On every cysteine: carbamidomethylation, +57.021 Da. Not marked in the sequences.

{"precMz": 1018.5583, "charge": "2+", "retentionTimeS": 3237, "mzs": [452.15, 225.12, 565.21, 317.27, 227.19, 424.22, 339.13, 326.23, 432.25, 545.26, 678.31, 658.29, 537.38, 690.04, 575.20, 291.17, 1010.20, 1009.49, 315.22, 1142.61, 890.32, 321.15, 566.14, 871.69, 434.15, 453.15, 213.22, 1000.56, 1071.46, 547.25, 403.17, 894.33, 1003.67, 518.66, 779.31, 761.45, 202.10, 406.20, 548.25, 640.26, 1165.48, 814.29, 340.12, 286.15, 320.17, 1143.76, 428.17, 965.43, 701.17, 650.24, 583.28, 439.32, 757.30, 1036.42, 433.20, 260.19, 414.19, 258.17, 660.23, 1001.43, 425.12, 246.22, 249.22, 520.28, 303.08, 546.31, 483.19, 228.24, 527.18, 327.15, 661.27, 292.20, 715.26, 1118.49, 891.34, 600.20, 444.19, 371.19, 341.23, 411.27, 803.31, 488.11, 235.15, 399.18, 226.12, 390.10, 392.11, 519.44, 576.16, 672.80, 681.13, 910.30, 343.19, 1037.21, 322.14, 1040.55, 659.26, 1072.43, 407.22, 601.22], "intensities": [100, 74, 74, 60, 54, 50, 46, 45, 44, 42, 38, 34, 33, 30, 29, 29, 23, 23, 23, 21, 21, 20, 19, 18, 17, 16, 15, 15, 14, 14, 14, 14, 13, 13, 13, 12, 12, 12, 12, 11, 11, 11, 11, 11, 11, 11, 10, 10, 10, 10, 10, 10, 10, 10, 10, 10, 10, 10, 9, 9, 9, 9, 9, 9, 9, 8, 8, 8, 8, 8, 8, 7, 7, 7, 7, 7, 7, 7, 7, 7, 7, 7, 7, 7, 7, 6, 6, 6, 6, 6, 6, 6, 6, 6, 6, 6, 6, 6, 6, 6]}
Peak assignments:
260.19,y2 +LK
317.27,y3 +G
432.25,y4 +D
545.26,y5 +I
658.29,y6 +I
1000.56,y9 +ENV
1071.46,y10 +A
1142.61,y11 +A
225.12,b2 +HS
339.13,b3 +N
452.15,b4 +I
565.21,b5 +I
678.31,b6 +L
779.31,b7 +T
894.33,b8 +D
965.43,b9 +A
1036.42,b10 +A
1165.48,b11 +E
690.04,b13(2+) +NV
414.19,y4-18
321.15,b3-18
434.15,b4-18
547.25,b5-18
761.45,b7-18
424.22,a4
1009.49,precursor-18(2+)
433.20,y4 iso1
453.15,b4 iso1
546.31,y5 iso1
566.14,b5 iso1
659.26,y6 iso1
1001.43,y9 iso1
1072.43,y10 iso1
1143.76,y11 iso1
Peptide: HSNIILTDAAENVIIDGLK - near certain, 99%
Modifications: none
Theoretical neutral mass: 2035.0950 Da
Precursor mass error: +3.5 ppm
Share of listed intensity explained: 54%
Bonds covered: 15 of 18
Protein match: Rqc2 homolog RqcH (rqcH, O34693)
Taxon: Bacillus subtilis

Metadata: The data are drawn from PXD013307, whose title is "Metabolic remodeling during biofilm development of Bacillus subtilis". The sample was taken from Bacillus subtilis subsp. subtilis NCIB 3610 = ATCC 6051 = DSM 10. Sample details: strain: NCIB 3610; material: pellicle biofilm cells; time: 28 h. The proteins were cleaved with trypsin. Note that fragmentation was by HCD. Low-resolution MS/MS; allow 0.5 m/z on fragment masses.